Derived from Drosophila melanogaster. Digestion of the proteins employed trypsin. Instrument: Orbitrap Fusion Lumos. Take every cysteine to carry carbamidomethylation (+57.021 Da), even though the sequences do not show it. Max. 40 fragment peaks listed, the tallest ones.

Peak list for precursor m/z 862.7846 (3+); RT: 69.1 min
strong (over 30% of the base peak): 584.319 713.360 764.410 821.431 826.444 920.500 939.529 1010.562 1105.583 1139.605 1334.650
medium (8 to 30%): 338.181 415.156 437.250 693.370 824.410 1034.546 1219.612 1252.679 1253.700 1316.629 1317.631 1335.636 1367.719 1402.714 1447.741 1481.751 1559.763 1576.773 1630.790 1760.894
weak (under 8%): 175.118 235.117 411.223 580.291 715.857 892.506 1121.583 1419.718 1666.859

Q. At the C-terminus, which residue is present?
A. Arginine, R.

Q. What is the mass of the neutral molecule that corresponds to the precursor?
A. 2585.332 Da, from (m/z − 1.00728) × 3.

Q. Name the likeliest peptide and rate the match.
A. HPVVM[+15.9949]LAGVNANDLEALLEFVYR [near certain, 99%]

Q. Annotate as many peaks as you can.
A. y8 = 1010.562; y9 = 1139.605; y6 = 826.444; b9 = 920.500; b13 = 1334.650; y5 = 713.360; b11 = 1105.583; y7 = 939.529; y4 = 584.319; b7 = 764.410; b8 = 821.431; b15 = 1576.773; y12 = 1481.751; b14 = 1447.741; b15-NH3 = 1559.763; b10 = 1034.546; y11 = 1367.719; b13-NH3 = 1317.631; y10 = 1252.679; b16-NH3 = 1630.790; y2 = 338.181; b13-H2O = 1316.629; b16^2 = 824.410; b6 = 693.370; NAND internal = 415.156; y3 = 437.250; b17 = 1760.894; b12 = 1219.612; a9 = 892.506; y9-H2O = 1121.583; y1 = 175.118; b8^2 = 411.223; b14-NH3^2 = 715.857; b2 = 235.117; b5 = 580.291

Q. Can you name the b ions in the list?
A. b2, b5, b6, b7, b8, b9, b10, b11, b12, b13, b14, b15, b16 and b17.

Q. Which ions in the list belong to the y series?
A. y1, y2, y3, y4, y5, y6, y7, y8, y9, y10, y11 and y12.